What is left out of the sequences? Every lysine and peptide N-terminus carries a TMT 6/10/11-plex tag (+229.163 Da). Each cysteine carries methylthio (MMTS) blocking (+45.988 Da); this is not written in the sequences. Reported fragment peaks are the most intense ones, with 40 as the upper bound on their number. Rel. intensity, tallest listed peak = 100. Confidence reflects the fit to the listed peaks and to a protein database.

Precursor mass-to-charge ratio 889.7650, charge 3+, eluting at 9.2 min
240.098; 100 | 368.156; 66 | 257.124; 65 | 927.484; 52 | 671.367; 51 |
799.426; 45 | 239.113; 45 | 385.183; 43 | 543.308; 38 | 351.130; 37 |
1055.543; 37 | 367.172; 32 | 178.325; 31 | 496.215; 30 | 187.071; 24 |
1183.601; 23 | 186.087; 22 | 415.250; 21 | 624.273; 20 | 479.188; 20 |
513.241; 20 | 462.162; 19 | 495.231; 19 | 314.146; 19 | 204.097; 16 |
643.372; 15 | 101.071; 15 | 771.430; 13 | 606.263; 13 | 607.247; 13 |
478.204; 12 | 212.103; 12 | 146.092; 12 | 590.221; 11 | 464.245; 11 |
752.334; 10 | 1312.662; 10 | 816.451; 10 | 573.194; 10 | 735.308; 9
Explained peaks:
ion	m/z
immonium Q	101.07
y2-H2O	186.09
y2-NH3	187.07
y2	204.10
y3-H2O	314.15
QQQ internal	385.18
b2	415.25
QQQQ internal	513.24
b3	543.31
a4	643.37
b4	671.37
a5	771.43
b5	799.43
b6	927.48
b7	1055.54
b8	1183.60
Candidates, best first:
- GQQQQQQQQQQQQQQQQQQG	good
Formula: C102[13C]4H172N39[15N]O41
Calculated monoisotopic mass: 2666.2708 Da
Precursor mass error: +0.9 ppm
Matched intensity: 42%
Cleavages seen: 8 of 19
Source protein: Angiomotin-like protein 1 (Amotl1, Q9D4H4)
Protein positions: 203-222
Cleavage: one end was not made by the enzyme
Residues whose order the peaks leave open: G1-Q2, Q19-G20

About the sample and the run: The sample is from Mus musculus. Sample details: strain: C57BL/6J; material: quadriceps muscle; extract: TiO2 phosphopeptide enrichment (acetyl-lysine flow-through); sex: male; mixed groups: young, aged, aged + Corylin, pooled reference. The digesting enzyme was trypsin. Spectra were acquired on Orbitrap Fusion Lumos.